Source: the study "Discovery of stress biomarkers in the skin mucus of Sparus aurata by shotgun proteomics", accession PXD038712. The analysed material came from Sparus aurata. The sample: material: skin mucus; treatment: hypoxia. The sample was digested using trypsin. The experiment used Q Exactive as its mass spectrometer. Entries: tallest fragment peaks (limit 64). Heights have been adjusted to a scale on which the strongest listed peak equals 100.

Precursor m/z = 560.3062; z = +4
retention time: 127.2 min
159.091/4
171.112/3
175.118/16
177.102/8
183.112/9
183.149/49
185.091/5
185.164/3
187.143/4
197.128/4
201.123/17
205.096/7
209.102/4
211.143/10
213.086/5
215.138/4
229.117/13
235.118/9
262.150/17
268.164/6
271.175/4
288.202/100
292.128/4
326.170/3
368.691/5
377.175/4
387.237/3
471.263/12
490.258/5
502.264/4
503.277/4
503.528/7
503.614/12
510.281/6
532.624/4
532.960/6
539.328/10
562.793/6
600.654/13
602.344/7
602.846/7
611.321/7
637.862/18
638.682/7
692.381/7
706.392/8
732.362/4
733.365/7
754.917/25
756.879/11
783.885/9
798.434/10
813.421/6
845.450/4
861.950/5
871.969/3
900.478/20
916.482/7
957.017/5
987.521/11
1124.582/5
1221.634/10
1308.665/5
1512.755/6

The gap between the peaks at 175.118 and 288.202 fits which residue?
The distance between the peaks is 113.084, which fits the residue mass of leucine or isoleucine (L/I), 113.084.

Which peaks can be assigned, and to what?
288.202,y2
183.149,internal-PI-CO
754.917,y13++
900.478,y16++
637.862,y11++
201.123,a2
175.118,y1
229.117,b2
600.654,y16+++
471.263,y12+++
503.614,y13+++
211.143,internal-PI
798.434,y14++
235.118,internal-PH
706.392,y12++
177.102,internal-GF-CO
602.846,y10++ isotope
503.528,y18++++ isotope
602.344,y10++
205.096,internal-GF
510.281,y8++
268.164,internal-PIG
532.960,y14+++ isotope
213.086,internal-DP
185.091,internal-SP
957.017,y17++
503.277,y18++++
292.128,internal-GFS
502.264,internal-PIGFS
209.102,internal-HA
271.175,y2-NH3
532.624,y14+++
871.969,y15++
171.112,internal-IG
326.170,b3

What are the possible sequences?
IDPIGFSPHAAIYSIRPDIR
Reliability: confident